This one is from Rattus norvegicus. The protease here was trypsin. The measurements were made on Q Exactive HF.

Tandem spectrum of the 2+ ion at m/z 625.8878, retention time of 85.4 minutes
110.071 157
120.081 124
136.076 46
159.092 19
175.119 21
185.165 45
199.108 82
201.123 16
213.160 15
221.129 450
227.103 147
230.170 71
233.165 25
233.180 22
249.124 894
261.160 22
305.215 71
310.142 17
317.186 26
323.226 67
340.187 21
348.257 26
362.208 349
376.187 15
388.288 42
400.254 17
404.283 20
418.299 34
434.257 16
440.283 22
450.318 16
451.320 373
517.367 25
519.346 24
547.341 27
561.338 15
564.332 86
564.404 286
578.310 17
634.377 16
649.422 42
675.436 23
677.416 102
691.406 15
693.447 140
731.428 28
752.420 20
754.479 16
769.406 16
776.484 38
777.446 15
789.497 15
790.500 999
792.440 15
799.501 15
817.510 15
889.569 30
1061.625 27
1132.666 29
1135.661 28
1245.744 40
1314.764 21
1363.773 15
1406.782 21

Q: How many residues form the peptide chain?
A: Length: 8 residues.

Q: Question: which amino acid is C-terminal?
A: Lysine [K].

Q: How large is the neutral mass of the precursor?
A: It is 1249.761 Da, since (m/z − 1.00728) × 2 gives that value.

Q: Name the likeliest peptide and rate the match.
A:
- TFLVPEIK[+304.2071] - firm

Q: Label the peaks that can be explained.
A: 120.081 = Imm-F, 185.165 = int LV-28, 199.108 = int PE-28, 213.160 = int LV, 221.129 = a2, 227.103 = int PE, 233.165 = int FL-28, 249.124 = b2, 261.160 = int FL, 305.215 = whole tag, 340.187 = int PEI, 362.208 = b3, 451.320 = y1, 564.404 = y2, 675.436 = y3-18, 693.447 = y3, 790.500 = y4, 889.569 = y5

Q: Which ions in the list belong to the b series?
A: b2 and b3.

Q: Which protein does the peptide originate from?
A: Calmodulin regulated spectrin-associated protein family, member 3 (Camsap3, A0A8I6AHT4), residues 15 to 22.

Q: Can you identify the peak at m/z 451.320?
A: At m/z 451.320 the ion is y1, which denotes the last residue (K), charge 1+.